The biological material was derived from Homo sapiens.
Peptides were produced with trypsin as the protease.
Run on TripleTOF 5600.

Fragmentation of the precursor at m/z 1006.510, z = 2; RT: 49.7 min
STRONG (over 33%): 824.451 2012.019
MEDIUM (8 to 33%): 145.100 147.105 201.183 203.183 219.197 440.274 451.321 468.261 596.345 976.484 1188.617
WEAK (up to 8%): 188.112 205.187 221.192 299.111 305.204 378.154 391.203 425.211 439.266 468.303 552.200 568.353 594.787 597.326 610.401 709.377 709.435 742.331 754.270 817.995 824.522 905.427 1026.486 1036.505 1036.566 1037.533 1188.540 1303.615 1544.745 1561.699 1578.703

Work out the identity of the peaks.
mz,ion
451.321,y1 +K(+304.21)
976.484,y6
594.787,y8++ +PD
1303.615,y9 +D
1544.745,y11 +QI
596.345,b2 +(+304.21)-YQ
824.451,b4 +ID
1036.505,b6 +PD
1561.699,b11
440.274,a1
2012.019,p

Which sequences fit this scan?
(+304.21)-YQIDPDAC(+45.99)FSAK(+304.21) - 0.99

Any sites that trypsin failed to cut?
No missed sites.

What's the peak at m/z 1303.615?
m/z 1303.615 represents y9, namely the last 9 residues (DPDACFSAK), charge 1+.

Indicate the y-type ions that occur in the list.
y1, y6, y8, y9 and y11.

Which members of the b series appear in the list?
b2, b4, b6 and b11.